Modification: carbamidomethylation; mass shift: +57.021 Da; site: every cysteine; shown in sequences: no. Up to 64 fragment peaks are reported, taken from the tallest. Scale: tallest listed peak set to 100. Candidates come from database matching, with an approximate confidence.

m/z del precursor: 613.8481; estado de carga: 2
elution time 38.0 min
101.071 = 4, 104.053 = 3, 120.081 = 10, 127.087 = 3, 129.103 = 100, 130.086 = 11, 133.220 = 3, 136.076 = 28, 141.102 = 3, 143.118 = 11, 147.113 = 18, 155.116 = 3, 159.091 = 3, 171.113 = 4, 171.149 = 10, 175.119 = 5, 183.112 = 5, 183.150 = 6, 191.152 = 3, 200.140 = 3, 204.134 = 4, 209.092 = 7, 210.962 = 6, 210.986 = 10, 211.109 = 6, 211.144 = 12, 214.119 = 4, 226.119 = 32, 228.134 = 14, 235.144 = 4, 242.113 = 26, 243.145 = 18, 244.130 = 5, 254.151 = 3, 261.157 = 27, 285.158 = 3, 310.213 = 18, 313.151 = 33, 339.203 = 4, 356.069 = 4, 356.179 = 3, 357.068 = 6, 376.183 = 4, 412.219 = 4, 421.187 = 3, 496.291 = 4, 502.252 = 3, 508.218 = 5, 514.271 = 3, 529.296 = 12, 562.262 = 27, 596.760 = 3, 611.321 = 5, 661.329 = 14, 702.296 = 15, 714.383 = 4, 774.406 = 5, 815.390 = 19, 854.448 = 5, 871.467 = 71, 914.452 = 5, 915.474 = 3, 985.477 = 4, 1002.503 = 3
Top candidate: LNKPIVWDNK [firm, 99%]
PTMs: none
Molecular formula: C57H91N15O15
Intensity explained: 52%
Bonds covered: 8 of 9
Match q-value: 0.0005
Protein's organism: Clostridioides difficile
Residues the ladder does not order: L1-N2
Identified fragments: {"y1": 147.113, "y2": 261.157, "y3": 376.183, "y4": 562.262, "y5": 661.329, "y6": 774.406, "y7": 871.467, "b2": 228.134, "y1-18": 129.103, "y1-17": 130.086, "y2-18": 243.145, "y2-17": 244.130, "y7-17": 854.448, "b2-17": 211.109, "b3-17": 339.203, "a2": 200.140, "int PIV": 310.213, "int PIVW": 496.291, "int PIVWD": 611.321, "immonium W": 159.091}

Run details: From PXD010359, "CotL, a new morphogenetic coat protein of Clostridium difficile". The sample comes from Clostridioides difficile 630. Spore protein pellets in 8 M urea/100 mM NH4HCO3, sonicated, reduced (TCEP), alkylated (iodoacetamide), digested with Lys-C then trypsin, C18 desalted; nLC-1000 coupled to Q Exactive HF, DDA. Conditions of this sample: strain: 630; material: spores; extract: total spore proteins, urea 8 M. The proteins had been digested by trypsin. Instrument: Q Exactive HF, HCD.